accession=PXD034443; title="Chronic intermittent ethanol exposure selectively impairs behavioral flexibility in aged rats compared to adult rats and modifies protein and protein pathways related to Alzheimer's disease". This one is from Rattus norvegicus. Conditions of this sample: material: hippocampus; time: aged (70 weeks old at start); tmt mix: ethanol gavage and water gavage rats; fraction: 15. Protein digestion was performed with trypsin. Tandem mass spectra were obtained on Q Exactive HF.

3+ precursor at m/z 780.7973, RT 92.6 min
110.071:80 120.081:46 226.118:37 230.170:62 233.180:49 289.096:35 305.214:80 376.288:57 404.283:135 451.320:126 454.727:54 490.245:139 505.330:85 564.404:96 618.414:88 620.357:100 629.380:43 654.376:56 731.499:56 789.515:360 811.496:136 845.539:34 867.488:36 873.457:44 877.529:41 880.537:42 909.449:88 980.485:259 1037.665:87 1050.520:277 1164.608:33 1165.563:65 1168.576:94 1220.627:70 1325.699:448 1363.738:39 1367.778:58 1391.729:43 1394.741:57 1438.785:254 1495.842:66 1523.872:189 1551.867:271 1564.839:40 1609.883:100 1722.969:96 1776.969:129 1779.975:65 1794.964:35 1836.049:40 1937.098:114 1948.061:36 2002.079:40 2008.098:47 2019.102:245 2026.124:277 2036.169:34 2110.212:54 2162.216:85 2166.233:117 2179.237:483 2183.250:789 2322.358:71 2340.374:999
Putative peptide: (+304.21)-VTILNGASQDLIPQLK(+304.21) plus a sodium ion in place of a proton (+21.982 Da), site not determined
Posterior probability: 0.90
From protein: Catechol O-methyltransferase (Comt, P22734); Taxon: Rattus norvegicus; Neutral mass: 2339.370 Da
Fragment ions: {"451.320": "y1", "564.404": "y2", "789.515": "y4", "1367.778": "y9", "1495.842": "y11", "1609.883": "y12", "1722.969": "y13", "1836.049": "y14", "1937.098": "y15", "404.283": "b1", "505.330": "b2", "618.414": "b3", "731.499": "b4", "845.539": "b5", "1325.699": "b10", "1438.785": "b11", "1551.867": "b12", "1776.969": "b14", "376.288": "a1", "1523.872": "a12", "2340.374": "prec", "305.214": "cleaved tag"}